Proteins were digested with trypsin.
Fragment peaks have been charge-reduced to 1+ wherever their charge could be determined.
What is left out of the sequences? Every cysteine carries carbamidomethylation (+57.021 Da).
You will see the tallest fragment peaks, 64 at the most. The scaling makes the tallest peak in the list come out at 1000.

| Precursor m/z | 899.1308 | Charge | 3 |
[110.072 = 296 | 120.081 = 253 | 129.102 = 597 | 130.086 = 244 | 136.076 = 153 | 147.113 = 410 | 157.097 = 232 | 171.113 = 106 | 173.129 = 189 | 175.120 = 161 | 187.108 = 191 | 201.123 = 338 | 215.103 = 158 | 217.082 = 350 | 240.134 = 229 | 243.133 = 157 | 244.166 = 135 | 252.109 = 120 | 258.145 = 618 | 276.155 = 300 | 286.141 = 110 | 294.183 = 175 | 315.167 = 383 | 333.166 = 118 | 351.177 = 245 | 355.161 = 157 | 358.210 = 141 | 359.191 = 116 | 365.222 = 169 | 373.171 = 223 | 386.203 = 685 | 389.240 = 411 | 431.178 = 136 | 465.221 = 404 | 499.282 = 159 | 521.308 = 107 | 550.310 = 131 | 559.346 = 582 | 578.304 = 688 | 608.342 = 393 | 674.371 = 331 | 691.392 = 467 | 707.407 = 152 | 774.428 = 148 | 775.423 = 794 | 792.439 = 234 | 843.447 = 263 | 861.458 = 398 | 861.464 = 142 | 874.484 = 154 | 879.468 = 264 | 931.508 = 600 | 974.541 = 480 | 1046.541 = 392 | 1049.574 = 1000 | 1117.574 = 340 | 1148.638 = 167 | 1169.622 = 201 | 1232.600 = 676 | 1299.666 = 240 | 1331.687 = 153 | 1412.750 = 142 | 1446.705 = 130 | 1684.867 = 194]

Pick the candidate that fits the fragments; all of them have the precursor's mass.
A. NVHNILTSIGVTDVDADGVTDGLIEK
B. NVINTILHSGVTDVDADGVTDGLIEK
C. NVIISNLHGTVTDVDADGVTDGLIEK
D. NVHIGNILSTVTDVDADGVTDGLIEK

It is A, NVHNILTSIGVTDVDADGVTDGLIEK. b and y ions matched to peaks: 20 for A, 15 for B, 15 for C and 16 for D.

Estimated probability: 99%
Peak assignments: H immonium = 110.072; y1-H2O = 129.102; y1-NH3 = 130.086; y1 = 147.113; int GV = 157.097; int IG = 171.113; int SI-CO = 173.129; int DV-CO = 187.108; int SI = 201.123; int DV = 215.103; int TD = 217.082; int IE = 243.133; int HN = 252.109; y2-H2O = 258.145; y2 = 276.155; int VDA = 286.141; b3-H2O = 333.166; b3 = 351.177; int TSIG = 359.191; int GVTD = 373.171; y3 = 389.240; int TDVD = 431.178; b4 = 465.221; a5 = 550.310; y5 = 559.346; b5 = 578.304; y6 = 674.371; b6 = 691.392; b7-H2O = 774.428; y7 = 775.423; b7 = 792.439; b8-H2O = 861.458; y8 = 874.484; b8 = 879.468; y9 = 931.508; b9-H2O = 974.541; y10 = 1046.541; b10 = 1049.574; y11 = 1117.574; b11 = 1148.638; y12 = 1232.600; y14 = 1446.705